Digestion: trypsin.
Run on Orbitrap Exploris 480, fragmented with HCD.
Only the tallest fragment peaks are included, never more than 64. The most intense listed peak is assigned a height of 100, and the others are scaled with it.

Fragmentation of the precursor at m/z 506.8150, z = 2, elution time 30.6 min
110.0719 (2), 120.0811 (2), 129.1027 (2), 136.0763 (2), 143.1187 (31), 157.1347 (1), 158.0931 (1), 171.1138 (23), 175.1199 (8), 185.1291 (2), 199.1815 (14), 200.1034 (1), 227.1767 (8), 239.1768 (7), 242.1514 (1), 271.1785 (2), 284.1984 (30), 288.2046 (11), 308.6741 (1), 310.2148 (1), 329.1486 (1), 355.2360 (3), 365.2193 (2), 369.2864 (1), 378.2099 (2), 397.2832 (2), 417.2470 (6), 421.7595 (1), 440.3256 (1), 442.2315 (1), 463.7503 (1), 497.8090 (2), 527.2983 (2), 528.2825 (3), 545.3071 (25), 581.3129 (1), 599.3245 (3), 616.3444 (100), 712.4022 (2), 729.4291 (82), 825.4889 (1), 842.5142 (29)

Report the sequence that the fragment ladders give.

Precursor: m/z 506.8150; charge: 2+; neutral mass: 1011.615 Da.

y series, C-terminal end first, starting from the mass of water plus a proton (19.018):
y1 175.1199: +156.1021 = R
y2 288.2046: +113.0847 = L/I
y3 417.2470: +129.0424 = E
y4 545.3071: +128.0601 = Q
y5 616.3444: +71.0373 = A
y6 729.4291: +113.0847 = L/I
y7 842.5142: +113.0851 = L/I
Subtract the last y ion from the whole peptide (MH+): 170.11 = a gap, perhaps A + V, or G + L/I

b ions, from the N-terminus, starting at a proton (1.007):
b2 171.1138: +170.1065 = a gap, perhaps A + V, or G + L/I
b3 284.1984: +113.0846 = L/I
b4 397.2832: +113.0848 = L/I

Partial sequence: <170.1065>LLAQELR. L stands for leucine or isoleucine, which have the same mass.

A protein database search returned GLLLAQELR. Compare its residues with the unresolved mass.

GL accounts for the 170.1065 gap (calc. 170.106).
Peptide mass: 1011.608 Da (calculated).

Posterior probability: 99%
Fragment annotation:
143.1187 → a2
157.1347 → internal LA-CO
158.0931 → y1-NH3
171.1138 → b2
175.1199 → y1
185.1291 → internal LA
199.1815 → internal LL-CO
200.1034 → internal AQ
227.1767 → internal LL
271.1785 → y2-NH3
284.1984 → b3
288.2046 → y2
308.6741 → y5^2
329.1486 → internal AQE
365.2193 → y6^2
369.2864 → a4
397.2832 → b4
417.2470 → y3
421.7595 → y7^2
442.2315 → internal LAQE
497.8090 → precursor-H2O^2
527.2983 → y4-H2O
528.2825 → y4-NH3
545.3071 → y4
616.3444 → y5
712.4022 → y6-NH3
729.4291 → y6
825.4889 → y7-NH3
842.5142 → y7